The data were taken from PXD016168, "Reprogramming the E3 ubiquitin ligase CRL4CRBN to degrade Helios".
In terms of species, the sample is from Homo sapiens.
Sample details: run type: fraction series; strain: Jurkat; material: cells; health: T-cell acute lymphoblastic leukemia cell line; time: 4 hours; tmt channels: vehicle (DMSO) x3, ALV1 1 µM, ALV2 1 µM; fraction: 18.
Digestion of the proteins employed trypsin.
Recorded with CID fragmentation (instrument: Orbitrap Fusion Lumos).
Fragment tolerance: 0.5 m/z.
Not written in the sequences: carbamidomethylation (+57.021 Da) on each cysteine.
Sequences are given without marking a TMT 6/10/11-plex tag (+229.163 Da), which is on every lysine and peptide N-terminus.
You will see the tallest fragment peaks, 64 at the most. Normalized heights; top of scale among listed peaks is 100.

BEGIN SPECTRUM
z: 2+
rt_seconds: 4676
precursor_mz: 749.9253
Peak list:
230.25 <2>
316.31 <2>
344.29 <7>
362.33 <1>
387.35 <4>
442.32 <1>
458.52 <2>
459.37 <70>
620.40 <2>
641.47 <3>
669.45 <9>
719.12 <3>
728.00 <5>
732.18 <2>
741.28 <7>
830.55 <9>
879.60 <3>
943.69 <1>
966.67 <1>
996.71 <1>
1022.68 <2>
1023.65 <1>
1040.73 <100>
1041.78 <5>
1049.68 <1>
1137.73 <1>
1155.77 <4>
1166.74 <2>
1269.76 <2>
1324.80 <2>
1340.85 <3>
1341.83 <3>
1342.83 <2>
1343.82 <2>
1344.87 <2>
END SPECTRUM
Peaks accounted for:
- 620.40: y6
- 830.55: y8 +PI
- 1040.73: y10 +PL
- 1155.77: y11 +D
- 344.29: b1 +N
- 459.37: b2 +D
- 669.45: b4 +PL
- 879.60: b6 +PI
- 966.67: b7 +S
- 1166.74: b9 +TV
- 1324.80: b11 +GT
- 1022.68: y10-H2O
- 1137.73: y11-H2O
- 442.32: b2-NH3
- 1049.68: b8-H2O
- 641.47: a4
- 1041.78: y10 isotope
Shortlist: {"NDPLPISTVGTR": 0.99}
Calculated monoisotopic mass: 1497.8354 Da; Mass error: +0.4 ppm; Share of listed intensity explained: 83%; Species: Homo sapiens